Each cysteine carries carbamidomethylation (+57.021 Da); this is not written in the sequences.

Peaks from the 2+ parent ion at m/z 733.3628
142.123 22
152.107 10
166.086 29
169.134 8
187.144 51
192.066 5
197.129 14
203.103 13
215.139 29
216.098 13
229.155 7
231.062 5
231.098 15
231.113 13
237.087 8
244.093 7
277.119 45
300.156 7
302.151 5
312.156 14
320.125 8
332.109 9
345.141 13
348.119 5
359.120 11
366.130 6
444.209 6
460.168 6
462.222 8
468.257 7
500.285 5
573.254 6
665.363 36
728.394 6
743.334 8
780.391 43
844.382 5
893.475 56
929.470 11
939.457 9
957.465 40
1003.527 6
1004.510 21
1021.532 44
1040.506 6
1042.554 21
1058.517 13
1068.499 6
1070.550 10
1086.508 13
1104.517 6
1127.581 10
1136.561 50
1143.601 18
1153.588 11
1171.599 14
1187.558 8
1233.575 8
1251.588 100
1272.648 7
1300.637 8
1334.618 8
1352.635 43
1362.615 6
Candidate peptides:
1. LTDDQLDRLTEF | 99%
Modified residues: none
Elemental formula: C63H100N16O24
Calculated mass: 1464.7096 Da
Neutral mass: 1464.711 Da
Order not fixed by the main ion series: none
What each peak is:
y1	166.086
a2	187.144
b2-H2O	197.129
int. TE-CO	203.103
b2	215.139
int. DQ-CO	216.098
int. DD	231.062
int. TE	231.098
int. DQ	244.093
y2-H2O	277.119
b3-H2O	312.156
int. TDD	332.109
int. DDQ	359.120
int. TDDQ	460.168
int. RLTE	500.285
b5	573.254
y5	665.363
y6	780.391
y7	893.475
a8	929.470
b8-H2O	939.457
b8	957.465
y8-H2O	1003.527
y8-NH3	1004.510
y8	1021.532
a9	1042.554
b9	1070.550
y9	1136.561
a10	1143.601
b10-H2O	1153.588
b10	1171.599
y10-H2O	1233.575
y10	1251.588
a11	1272.648
b11	1300.637
y11-H2O	1334.618
y11	1352.635

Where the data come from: The sample analysed here came from Caenorhabditis elegans. Sample conditions: strain: syp-4::ha(ie29); gfp::cosa-1(meIs8); genotype: HA-tagged SYP-4, GFP-tagged COSA-1; material: meiotic nuclei from germline; time: young adult (48 hours after L1); medium: peptone-enriched nematode growth medium with E. coli OP50; treatment: bait: anti-HA antibody (SYP-4::HA); extract: anti-HA immunoprecipitation, in-gel digestion. Digested with chymotrypsin.